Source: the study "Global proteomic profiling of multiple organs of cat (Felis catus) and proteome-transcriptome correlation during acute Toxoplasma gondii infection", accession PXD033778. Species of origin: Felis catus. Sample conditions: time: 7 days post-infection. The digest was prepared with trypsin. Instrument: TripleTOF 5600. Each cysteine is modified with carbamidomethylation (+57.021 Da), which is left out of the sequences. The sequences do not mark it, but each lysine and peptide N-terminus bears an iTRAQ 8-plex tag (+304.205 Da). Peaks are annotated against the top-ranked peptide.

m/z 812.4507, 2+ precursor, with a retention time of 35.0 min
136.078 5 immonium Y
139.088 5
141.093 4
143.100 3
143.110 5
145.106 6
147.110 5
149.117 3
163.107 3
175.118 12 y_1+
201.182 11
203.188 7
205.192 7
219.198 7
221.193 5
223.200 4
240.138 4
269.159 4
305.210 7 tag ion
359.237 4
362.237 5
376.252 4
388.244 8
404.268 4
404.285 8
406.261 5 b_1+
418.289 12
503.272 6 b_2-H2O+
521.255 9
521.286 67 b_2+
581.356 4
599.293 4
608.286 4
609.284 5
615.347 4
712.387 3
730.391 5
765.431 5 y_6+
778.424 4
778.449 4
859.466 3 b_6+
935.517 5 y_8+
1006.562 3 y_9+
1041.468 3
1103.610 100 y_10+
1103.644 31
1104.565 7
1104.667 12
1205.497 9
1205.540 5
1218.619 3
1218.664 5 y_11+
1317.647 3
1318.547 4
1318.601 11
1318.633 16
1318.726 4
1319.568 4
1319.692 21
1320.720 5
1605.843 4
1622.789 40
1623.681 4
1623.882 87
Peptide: TDPAAVYNLVTR
Probability: 99%
Mods: only the fixed ones | Monoisotopic mass: 1622.8935 Da | Mass error: -4.1 ppm | Bond coverage: 6 of 11 | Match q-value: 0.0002 | Protein match: PTPRF interacting protein alpha 3 (PPFIA3, A0ABI7YC53) | Protein positions: 164-175 | Neutral mass: 1622.887 Da